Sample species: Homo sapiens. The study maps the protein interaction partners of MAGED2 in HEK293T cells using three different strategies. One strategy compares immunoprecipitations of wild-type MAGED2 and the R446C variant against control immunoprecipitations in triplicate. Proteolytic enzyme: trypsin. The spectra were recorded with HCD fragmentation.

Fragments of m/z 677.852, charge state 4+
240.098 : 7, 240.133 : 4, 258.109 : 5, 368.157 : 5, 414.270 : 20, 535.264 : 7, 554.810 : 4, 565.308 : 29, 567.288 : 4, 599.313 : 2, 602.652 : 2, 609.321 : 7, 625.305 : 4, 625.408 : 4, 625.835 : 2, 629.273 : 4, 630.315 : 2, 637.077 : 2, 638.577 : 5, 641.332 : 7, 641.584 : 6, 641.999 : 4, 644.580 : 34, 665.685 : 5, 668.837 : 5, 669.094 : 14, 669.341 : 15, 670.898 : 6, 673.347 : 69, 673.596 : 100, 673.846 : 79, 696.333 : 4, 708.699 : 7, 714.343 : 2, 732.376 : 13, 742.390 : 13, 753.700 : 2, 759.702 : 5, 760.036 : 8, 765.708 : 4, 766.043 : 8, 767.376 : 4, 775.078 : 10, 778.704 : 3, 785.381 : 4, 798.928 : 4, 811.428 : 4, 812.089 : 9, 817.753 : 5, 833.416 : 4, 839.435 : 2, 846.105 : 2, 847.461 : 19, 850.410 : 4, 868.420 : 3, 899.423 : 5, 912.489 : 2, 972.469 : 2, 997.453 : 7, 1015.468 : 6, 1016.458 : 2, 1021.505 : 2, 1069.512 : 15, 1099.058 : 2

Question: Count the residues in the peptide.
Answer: It contains 25 residues.

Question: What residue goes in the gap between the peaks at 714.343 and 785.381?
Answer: Observed 71.038, residue mass 71.037, matched to alanine (A).

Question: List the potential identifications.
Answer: EQQKAEATEPLKSAKPGQEEDGPLK
Confidence in the match: confident, 99%

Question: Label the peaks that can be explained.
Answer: 240.10 = b(2)-18, 258.11 = b(2), 368.16 = b(3)-18, 414.27 = y(4), 535.26 = y(10)^2, 565.31 = y(16)^3, 567.29 = b(5)-18, 599.31 = y(11)^2, 625.41 = int(PLKSAK), 641.33 = b(18)^3, 642.00 = y(18)^3, 665.69 = y(19)^3, 668.84 = b(12)-17^2, 669.34 = y(13)-18^2, 673.35 = precursor-18^4, 673.60 = precursor-17^4, 673.85 = precursor-17^4 13C, 696.33 = b(6)-18, 708.70 = y(20)^3, 714.34 = b(6), 732.38 = y(21)^3, 742.39 = y(14)^2, 765.71 = b(21)^3, 766.04 = b(21)^3 13C, 767.38 = b(7)-18, 775.08 = y(22)^3, 785.38 = b(7), 798.93 = y(15)^2, 811.43 = b(15)-18^2, 817.75 = y(23)^3, 847.46 = y(16)^2, 868.42 = b(8)-18, 972.47 = y(9), 997.45 = b(9)-18, 1015.47 = b(9), 1069.51 = y(10)

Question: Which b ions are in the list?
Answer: b2, b6, b7, b9, b18 and b21.